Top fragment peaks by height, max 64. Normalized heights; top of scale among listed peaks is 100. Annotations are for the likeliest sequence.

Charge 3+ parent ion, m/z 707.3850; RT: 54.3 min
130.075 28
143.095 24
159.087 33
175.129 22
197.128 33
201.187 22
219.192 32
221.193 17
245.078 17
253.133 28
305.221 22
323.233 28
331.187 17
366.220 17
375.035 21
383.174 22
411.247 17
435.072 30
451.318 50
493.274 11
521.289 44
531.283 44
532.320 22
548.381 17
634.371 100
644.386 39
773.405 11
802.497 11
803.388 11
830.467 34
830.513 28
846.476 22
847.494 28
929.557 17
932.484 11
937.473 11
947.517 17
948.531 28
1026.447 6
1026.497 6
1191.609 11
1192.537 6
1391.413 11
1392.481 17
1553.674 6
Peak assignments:
531.28 → y4
846.48 → y7
947.52 → y8
521.29 → b2
634.37 → b3
929.56 → b6
Leading candidate: (itraq8)-SELPVVDETTTLLNER (90%)
Molecular formula: C84[13C]7H154N23[15N]O33; Calculated monoisotopic mass: 2119.1315 Da; Share of listed intensity explained: 23%; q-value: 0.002; Protein's organism: Homo sapiens

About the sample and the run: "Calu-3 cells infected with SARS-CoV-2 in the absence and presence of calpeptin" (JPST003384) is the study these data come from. The sample under study is from Homo sapiens. Sample conditions: strain: Calu-3; material: cells. Digestion was done with trypsin. Data acquired on TripleTOF 5600.